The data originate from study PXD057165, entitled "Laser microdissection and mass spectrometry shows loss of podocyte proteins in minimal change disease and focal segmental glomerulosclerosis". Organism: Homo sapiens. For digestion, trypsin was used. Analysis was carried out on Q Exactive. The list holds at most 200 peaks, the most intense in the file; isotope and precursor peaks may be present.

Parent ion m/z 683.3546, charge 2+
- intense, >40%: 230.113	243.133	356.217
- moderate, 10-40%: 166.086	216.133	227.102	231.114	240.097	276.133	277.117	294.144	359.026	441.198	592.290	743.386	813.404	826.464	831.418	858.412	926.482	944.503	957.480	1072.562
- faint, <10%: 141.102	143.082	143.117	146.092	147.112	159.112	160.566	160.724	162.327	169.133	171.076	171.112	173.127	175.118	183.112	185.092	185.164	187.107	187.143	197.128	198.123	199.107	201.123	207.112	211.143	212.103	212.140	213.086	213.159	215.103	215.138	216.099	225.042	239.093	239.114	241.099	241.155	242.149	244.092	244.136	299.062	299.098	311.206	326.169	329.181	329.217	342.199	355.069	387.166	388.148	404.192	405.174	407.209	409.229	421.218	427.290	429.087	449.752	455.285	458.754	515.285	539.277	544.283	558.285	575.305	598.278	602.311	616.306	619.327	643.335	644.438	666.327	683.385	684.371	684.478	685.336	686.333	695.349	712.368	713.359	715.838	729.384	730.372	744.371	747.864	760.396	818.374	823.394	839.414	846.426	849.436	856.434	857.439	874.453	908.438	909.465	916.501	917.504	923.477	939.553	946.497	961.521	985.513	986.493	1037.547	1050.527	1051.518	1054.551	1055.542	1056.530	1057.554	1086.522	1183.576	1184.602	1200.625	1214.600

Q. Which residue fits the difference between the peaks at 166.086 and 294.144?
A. The residue matching the gap of 128.058 is glutamine (Q), residue mass 128.059.

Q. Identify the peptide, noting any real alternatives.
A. SKLGESQTLQQF [confident, 99%]

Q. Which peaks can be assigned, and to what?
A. 166.086: y(1), 294.144: y(2), 216.133: b(2), 329.217: b(3), 515.285: b(5), 602.311: b(6), 730.372: b(7), 831.418: b(8), 944.503: b(9), 1072.562: b(10), 1200.625: b(11), 276.133: y(2)-H2O, 277.117: y(2)-NH3, 404.192: y(3)-H2O, 405.174: y(3)-NH3, 198.123: b(2)-H2O, 199.107: b(2)-NH3, 311.206: b(3)-H2O, 712.368: b(7)-H2O, 813.404: b(8)-H2O, 407.209: b(8)-H2O 2+, 1054.551: b(10)-H2O, 1055.542: b(10)-NH3